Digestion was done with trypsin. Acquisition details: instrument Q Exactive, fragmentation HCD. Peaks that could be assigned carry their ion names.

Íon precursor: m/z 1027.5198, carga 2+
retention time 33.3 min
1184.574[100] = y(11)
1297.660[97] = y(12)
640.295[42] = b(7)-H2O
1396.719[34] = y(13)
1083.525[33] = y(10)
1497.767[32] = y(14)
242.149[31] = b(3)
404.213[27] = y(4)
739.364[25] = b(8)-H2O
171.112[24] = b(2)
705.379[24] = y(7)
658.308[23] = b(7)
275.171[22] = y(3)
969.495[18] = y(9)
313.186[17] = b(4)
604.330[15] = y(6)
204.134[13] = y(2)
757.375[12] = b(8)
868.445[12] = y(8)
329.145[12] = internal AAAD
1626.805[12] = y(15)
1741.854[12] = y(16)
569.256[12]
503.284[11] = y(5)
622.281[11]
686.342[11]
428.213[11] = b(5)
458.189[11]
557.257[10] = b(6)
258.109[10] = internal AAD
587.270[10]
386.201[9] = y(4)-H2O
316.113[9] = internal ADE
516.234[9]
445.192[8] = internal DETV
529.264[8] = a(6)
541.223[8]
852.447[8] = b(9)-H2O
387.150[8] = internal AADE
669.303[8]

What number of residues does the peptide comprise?
It has 20 residues.

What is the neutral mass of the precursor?
2053.025 Da [(m/z − 1.00728) × 2].

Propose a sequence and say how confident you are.
VAAADETVITNTYTTVEAGK (99%)

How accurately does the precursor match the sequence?
The m/z calculates to 1027.5180, so the error is +1.7 ppm.

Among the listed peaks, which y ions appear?
y2, y3, y4, y5, y6, y7, y8, y9, y10, y11, y12, y13, y14, y15 and y16.

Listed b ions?
b2, b3, b4, b5, b6, b7 and b8.